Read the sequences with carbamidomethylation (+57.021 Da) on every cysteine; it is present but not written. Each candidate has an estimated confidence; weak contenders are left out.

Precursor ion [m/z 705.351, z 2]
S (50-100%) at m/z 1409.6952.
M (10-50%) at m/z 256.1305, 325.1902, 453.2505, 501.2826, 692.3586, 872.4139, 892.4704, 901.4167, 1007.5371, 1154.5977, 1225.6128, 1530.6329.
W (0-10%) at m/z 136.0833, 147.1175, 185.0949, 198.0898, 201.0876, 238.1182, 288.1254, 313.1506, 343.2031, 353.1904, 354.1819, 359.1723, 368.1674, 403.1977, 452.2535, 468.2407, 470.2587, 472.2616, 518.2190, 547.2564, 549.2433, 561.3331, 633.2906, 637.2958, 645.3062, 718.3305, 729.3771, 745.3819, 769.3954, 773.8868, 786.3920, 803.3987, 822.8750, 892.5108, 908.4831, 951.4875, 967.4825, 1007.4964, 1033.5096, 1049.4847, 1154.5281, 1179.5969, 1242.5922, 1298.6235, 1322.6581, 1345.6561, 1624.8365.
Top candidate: SPAFDSIMAETLK
How sure: high, 99%
Runners-up: none in contention
Elemental formula: C62H100N14O21S
Matched intensity: 42%
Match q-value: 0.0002
Source protein: Periplasmic oligopeptide-binding protein OppA (oppA, P23843)
Residues: 469-481
Order not shown by the fragments: S6-I7, A9-K13
Identified fragments: 561.3331 y5 | 692.3586 y6 | 892.4704 y8 | 1007.4964 y9 | 1154.5977 y10 | 1225.6128 y11 | 1322.6581 y12 | 185.0949 b2 | 256.1305 b3 | 403.1977 b4 | 518.2190 b5 | 718.3305 b7 | 238.1182 b3-18 | 1409.6952 precursor

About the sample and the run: Source species: Escherichia coli. Recorded for this sample: extract: phosphopeptide enrichment. The protein sample was treated with trypsin for digestion. The instrument used was TripleTOF 5600.